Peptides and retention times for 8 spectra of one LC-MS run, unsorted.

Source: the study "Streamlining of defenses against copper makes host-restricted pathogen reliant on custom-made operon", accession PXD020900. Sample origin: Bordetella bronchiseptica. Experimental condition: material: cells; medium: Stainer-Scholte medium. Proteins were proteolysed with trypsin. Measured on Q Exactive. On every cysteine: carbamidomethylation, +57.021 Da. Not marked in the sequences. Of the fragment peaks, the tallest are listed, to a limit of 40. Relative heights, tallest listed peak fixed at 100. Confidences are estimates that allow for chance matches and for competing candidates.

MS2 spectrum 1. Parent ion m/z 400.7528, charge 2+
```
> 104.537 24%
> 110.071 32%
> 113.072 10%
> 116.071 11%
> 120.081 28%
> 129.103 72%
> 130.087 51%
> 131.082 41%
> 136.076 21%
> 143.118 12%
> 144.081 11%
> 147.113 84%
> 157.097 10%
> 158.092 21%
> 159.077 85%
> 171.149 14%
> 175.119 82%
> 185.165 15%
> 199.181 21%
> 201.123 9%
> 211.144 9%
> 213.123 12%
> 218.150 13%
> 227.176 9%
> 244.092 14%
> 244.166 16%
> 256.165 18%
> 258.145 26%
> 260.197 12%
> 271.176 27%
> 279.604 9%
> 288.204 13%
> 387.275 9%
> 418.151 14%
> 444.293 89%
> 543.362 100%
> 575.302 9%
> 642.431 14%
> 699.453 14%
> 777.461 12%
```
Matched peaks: 129.103 -> int GV-CO, 131.082 -> a(2), 157.097 -> int GV, 158.092 -> y(1)-NH3, 159.077 -> b(2), 175.119 -> y(1), 256.165 -> int GVV, 258.145 -> b(3), 271.176 -> y(2)-NH3, 288.204 -> y(2), 387.275 -> y(3), 444.293 -> y(4), 543.362 -> y(5), 642.431 -> y(6), 699.453 -> y(7)
Leading candidate: TGVVGVLR
Match confidence: confident
Close rivals: nothing close
RT: 87.4 min

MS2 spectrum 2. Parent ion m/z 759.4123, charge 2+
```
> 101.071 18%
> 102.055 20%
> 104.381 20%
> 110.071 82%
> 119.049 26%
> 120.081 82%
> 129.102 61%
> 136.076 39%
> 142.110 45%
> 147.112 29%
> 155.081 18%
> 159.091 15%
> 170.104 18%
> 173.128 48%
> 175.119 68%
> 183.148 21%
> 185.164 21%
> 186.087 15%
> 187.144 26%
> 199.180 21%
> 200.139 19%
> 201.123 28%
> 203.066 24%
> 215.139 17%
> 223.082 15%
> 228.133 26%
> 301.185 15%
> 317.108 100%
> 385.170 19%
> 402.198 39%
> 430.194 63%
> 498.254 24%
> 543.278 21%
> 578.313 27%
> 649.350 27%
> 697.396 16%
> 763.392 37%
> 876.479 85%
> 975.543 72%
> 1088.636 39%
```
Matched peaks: 129.102 -> y(1)-H2O, 147.112 -> y(1), 203.066 -> b(2), 317.108 -> b(3), 402.198 -> a(4), 430.194 -> b(4), 543.278 -> b(5), 578.313 -> y(6), 649.350 -> y(7), 763.392 -> y(8), 876.479 -> y(9), 975.543 -> y(10), 1088.636 -> y(11)
Leading candidate: SDNLLVINAGSSSLK
Match confidence: confident
Close rivals: nothing close
RT: 158.9 min

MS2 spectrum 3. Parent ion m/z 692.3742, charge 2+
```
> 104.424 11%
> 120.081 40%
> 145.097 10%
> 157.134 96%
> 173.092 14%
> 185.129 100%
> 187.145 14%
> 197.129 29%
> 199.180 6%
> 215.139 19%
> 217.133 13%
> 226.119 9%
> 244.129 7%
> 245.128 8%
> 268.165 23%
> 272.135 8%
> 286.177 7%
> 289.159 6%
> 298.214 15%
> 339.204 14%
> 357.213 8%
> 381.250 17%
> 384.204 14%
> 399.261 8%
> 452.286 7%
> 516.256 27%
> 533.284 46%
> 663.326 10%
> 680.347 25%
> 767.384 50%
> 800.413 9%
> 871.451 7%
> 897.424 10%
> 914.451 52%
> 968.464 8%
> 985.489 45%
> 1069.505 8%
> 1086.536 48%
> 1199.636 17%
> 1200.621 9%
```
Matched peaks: 120.081 -> imm F, 145.097 -> int TA-CO, 157.134 -> a(2), 173.092 -> int TA, 185.129 -> b(2), 187.145 -> int LT-CO, 197.129 -> int LT-H2O, 215.139 -> int LT, 217.133 -> int FP-CO, 245.128 -> int FP, 268.165 -> int LTA-H2O, 272.135 -> y(2)-NH3, 286.177 -> int LTA, 289.159 -> y(2), 298.214 -> b(3), 381.250 -> b(4)-H2O, 399.261 -> b(4), 452.286 -> b(5)-H2O, 516.256 -> y(4)-NH3, 533.284 -> y(4), 663.326 -> y(5)-NH3, 680.347 -> y(5), 767.384 -> y(6), 897.424 -> y(7)-NH3, 914.451 -> y(7), 968.464 -> y(8)-NH3, 985.489 -> y(8), 1069.505 -> y(9)-NH3, 1086.536 -> y(9)
Leading candidate: ALLTAFSFPFRN
Match confidence: confident
Close rivals: nothing close
RT: 187.8 min

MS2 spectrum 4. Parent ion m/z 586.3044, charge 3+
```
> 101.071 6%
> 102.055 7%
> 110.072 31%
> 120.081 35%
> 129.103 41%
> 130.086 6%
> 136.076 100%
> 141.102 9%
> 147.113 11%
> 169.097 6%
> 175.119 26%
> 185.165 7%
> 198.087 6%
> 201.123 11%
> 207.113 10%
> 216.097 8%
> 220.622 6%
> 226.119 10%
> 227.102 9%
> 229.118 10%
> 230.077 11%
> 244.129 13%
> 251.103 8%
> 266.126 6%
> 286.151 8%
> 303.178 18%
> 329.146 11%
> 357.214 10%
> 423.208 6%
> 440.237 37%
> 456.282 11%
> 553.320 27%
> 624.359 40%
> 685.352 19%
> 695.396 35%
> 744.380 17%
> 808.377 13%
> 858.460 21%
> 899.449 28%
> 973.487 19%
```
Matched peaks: 101.071 -> imm Q, 110.072 -> imm H, 136.076 -> imm Y, 175.119 -> y(1), 201.123 -> int DL-CO, 220.622 -> y(3)²⁺, 226.119 -> b(2)-H2O, 227.102 -> b(2)-NH3, 229.118 -> int DL, 230.077 -> int ND, 244.129 -> b(2), 266.126 -> int HQ, 286.151 -> y(2)-NH3, 303.178 -> y(2), 329.146 -> int VND, 357.214 -> b(3), 423.208 -> y(3)-NH3, 440.237 -> y(3), 456.282 -> b(4), 553.320 -> y(4), 624.359 -> y(5), 685.352 -> b(6), 695.396 -> y(6), 858.460 -> y(7), 899.449 -> b(8), 973.487 -> y(8)
Leading candidate: KDLVNDVDYAALHQR
Match confidence: confident
Close rivals: nothing close
RT: 108.9 min

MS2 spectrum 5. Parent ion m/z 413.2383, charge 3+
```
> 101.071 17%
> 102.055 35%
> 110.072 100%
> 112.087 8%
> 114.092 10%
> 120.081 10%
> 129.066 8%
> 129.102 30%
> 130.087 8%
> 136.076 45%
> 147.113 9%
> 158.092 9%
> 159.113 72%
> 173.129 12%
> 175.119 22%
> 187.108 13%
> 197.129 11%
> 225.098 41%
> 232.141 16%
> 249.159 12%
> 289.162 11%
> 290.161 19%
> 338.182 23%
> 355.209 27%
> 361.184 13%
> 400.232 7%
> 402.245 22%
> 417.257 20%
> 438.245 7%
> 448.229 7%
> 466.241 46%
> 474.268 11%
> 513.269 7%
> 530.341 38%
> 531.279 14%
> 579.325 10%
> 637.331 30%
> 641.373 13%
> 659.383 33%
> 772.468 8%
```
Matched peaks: 101.071 -> imm Q, 102.055 -> imm E, 110.072 -> imm H, 112.087 -> imm R-NH3, 129.102 -> y(1)-H2O, 130.087 -> y(1)-NH3, 147.113 -> y(1), 225.098 -> b(2), 338.182 -> b(3), 400.232 -> y(3)-NH3, 417.257 -> y(3), 438.245 -> a(4), 448.229 -> b(4)-H2O, 466.241 -> b(4), 530.341 -> y(4), 579.325 -> b(5), 641.373 -> y(5)-H2O, 659.383 -> y(5), 772.468 -> y(6)
Leading candidate: HSLQIEINRK
Match confidence: confident
Close rivals: nothing close
RT: 52.9 min

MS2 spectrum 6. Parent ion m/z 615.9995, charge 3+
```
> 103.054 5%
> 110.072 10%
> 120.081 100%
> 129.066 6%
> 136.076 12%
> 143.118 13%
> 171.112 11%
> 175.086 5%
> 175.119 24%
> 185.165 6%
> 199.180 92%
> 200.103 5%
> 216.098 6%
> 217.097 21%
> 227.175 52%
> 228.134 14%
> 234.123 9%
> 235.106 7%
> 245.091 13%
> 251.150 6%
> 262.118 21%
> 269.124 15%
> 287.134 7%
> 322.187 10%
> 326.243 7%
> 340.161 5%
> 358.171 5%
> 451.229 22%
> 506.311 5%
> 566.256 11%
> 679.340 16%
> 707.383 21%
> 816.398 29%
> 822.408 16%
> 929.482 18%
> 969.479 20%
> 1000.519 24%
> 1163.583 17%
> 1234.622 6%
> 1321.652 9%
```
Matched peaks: 110.072 -> imm H, 120.081 -> imm F, 129.066 -> int AG, 136.076 -> imm Y, 143.118 -> int VA-CO, 171.112 -> int VA, 175.119 -> y(1), 199.180 -> a(2), 200.103 -> int AGA, 216.098 -> int GAS, 227.175 -> b(2), 228.134 -> int VAG, 235.106 -> int AY, 251.150 -> int LH, 287.134 -> y(2)-NH3, 326.243 -> b(3), 451.229 -> y(3), 566.256 -> y(4), 679.340 -> y(5), 816.398 -> y(6), 929.482 -> y(7), 1000.519 -> y(8), 1163.583 -> y(9), 1234.622 -> y(10), 1321.652 -> y(11)
Leading candidate: LIVAGASAYALHIDFER
Match confidence: confident
Close rivals: nothing close
Likely also present: FNFDSNALFR (2+), giving 262.118 -> b(2), 322.187 -> y(2), 506.311 -> y(4), 707.383 -> y(6), 822.408 -> y(7), 969.479 -> y(8)
RT: 186.0 min

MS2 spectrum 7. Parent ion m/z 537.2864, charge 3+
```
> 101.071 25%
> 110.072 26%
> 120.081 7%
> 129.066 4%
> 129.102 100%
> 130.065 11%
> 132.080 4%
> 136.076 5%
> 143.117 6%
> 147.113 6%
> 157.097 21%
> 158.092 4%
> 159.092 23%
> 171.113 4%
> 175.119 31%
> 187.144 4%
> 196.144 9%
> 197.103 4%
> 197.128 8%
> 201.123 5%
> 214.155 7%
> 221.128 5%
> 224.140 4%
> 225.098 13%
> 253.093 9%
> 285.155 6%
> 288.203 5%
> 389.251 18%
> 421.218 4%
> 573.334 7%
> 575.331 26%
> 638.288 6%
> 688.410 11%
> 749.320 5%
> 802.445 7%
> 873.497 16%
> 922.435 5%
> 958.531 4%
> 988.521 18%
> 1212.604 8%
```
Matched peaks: 101.071 -> imm Q, 110.072 -> imm H, 129.102 -> a(2), 157.097 -> b(2), 158.092 -> y(1)-NH3, 159.092 -> imm W, 175.119 -> y(1), 197.103 -> int SH-CO, 201.123 -> int LS, 225.098 -> int SH, 253.093 -> int HD, 285.155 -> b(3), 288.203 -> y(2), 389.251 -> y(3), 575.331 -> y(4), 688.410 -> y(5), 873.497 -> y(7), 922.435 -> b(9), 988.521 -> y(8), 1212.604 -> y(10)
Leading candidate: GVQLSHDGQLWTIR
Match confidence: confident
Close rivals: nothing close
RT: 143.8 min

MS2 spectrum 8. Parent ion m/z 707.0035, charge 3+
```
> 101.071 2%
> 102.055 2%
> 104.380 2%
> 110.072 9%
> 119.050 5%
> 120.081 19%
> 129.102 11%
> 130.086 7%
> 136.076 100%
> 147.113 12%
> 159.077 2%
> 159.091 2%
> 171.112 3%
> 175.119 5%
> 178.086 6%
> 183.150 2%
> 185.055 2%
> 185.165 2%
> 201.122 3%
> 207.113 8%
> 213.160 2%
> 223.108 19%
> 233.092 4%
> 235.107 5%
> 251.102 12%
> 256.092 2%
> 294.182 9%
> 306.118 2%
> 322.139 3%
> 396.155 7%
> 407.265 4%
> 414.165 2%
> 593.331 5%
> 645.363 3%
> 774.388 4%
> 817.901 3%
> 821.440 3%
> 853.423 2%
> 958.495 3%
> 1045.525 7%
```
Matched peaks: 102.055 -> imm E, 110.072 -> imm H, 120.081 -> imm F, 129.102 -> y(1)-H2O, 130.086 -> y(1)-NH3, 136.076 -> imm Y, 147.113 -> y(1), 159.077 -> int AS, 201.122 -> int SI, 207.113 -> int YA-CO, 223.108 -> a(2), 233.092 -> b(2)-H2O, 235.107 -> int YA, 251.102 -> b(2), 294.182 -> y(2), 322.139 -> int SYA, 396.155 -> b(3)-H2O, 407.265 -> y(3), 414.165 -> b(3), 593.331 -> y(5), 774.388 -> y(15)²⁺, 817.901 -> y(16)²⁺, 821.440 -> y(7), 853.423 -> y(17)²⁺, 958.495 -> y(8), 1045.525 -> y(9)
Leading candidate: YSYASSGTGSISHLDGELFK
Match confidence: confident
Close rivals: nothing close
RT: 162.5 min